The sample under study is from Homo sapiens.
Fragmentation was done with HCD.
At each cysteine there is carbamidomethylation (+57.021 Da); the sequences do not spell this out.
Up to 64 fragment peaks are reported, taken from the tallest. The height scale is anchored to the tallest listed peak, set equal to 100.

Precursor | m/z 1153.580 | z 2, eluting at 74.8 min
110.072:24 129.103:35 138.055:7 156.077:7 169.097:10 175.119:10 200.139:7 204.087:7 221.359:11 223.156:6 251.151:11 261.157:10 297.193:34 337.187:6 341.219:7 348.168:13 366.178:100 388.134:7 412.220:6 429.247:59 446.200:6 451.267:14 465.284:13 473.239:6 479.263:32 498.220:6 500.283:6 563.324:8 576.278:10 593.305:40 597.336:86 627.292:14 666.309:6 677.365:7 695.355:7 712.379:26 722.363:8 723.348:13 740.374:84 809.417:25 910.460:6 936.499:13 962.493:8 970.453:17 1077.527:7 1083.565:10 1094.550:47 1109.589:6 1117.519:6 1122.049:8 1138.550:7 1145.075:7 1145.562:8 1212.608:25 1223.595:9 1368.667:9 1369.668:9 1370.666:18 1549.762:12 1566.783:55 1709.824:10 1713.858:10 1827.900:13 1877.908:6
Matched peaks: 261.157 y2 +KN, 429.247 y4 +PA, 500.283 y5 +A, 597.336 y6 +P, 809.417 y8 +PD, 910.460 y9 +T, 1094.550 y11 +PS, 1223.595 y12 +E, 1370.666 y13 +F, 1566.783 y15 +PV, 1713.858 y16 +F, 1827.900 y17 +N, 366.178 b3 +LDH, 479.263 b4 +I, 593.305 b5 +N, 740.374 b6 +F, 936.499 b8 +PV, 1083.565 b9 +F, 1212.608 b10 +E, 1709.824 b15, 1877.908 b17 +PA, 412.220 y4-NH3, 1077.527 y11-NH3, 1549.762 y15-NH3, 348.168 b3-H2O, 576.278 b5-NH3, 722.363 b6-H2O, 723.348 b6-NH3, 451.267 a4, 712.379 a6, 1145.075 p-NH3 2+, 169.097 internal PA, 200.139 internal AK, 223.156 internal HI-CO, 251.151 internal HI, 297.193 internal PAK, 337.187 internal PAPA, 465.284 internal PAPAK, 473.239 internal PVFE, 498.220 internal PSTPD, 110.072 imm H
Leading candidate: LDHINFPVFEPSTPDPAPAKN
ID confidence: 99%
Modifications: none
Calculated monoisotopic mass: 2305.1379 Da
Source protein: Nonsense-mediated mRNA decay factor SMG8 (SMG8, Q8ND04)
Location: 645-665
Taxon: Homo sapiens
Stretches of unproven order: L1-H3, P7-V8, P11-S12, P14-D15, P18-A19, K20-N21